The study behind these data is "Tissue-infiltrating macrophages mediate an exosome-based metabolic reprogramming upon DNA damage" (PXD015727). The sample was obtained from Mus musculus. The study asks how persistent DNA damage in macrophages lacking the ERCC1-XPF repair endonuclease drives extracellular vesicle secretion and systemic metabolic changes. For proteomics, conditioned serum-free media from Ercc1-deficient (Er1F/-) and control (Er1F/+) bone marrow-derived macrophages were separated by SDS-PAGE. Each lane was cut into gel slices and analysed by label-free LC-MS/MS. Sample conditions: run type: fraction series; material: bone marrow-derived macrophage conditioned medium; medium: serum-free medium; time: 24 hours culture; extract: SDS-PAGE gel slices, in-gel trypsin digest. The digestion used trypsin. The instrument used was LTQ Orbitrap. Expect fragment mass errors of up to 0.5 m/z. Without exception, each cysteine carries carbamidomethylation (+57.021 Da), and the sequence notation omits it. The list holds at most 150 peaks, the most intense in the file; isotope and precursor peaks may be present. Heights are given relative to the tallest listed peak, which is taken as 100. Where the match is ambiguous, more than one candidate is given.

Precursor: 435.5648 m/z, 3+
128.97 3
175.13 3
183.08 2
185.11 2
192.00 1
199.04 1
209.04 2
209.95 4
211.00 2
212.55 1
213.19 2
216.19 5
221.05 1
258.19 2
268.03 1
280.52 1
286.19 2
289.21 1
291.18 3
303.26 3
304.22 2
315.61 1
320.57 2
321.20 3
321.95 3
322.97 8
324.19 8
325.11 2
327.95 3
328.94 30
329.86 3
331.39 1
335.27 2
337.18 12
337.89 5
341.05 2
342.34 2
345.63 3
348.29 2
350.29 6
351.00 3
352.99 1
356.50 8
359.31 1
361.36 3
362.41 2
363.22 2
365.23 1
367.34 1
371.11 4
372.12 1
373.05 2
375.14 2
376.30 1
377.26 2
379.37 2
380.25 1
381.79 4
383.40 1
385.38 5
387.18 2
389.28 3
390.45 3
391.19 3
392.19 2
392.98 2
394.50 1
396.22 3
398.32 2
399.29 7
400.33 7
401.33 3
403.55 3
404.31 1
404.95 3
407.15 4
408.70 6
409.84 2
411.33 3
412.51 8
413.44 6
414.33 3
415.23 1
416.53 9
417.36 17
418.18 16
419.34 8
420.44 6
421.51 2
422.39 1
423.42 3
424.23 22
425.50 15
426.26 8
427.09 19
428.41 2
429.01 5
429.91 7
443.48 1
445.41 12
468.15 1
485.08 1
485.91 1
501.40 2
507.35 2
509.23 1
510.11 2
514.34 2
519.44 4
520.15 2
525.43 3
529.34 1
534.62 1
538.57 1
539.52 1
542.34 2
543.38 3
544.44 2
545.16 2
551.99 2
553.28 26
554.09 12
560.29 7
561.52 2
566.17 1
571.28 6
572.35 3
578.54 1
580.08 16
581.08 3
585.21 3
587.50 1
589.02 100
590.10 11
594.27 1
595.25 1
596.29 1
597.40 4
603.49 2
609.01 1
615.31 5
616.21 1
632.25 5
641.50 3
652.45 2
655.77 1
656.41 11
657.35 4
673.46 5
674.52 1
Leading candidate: KASESELERQK
Confidence: confident, 99%
PTMs: none
Molecular formula: C53H93N17O21
Error: -0.5 ppm
Share of listed intensity explained: 28%
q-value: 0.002
Species: Mus musculus
Order taken from the database: S3-E4, S5-E6, E8-K11
Assigned peaks: y5²⁺ (337.18), y7²⁺ (445.41), y9²⁺ (553.28), y4 (560.29), b10²⁺ or y10-H2O²⁺ (580.08), y10²⁺ (589.02), b6 (632.25), y5-NH3 (656.41), y5-NH3 iso1 (657.35), y5 (673.46), y5 iso1 (674.52)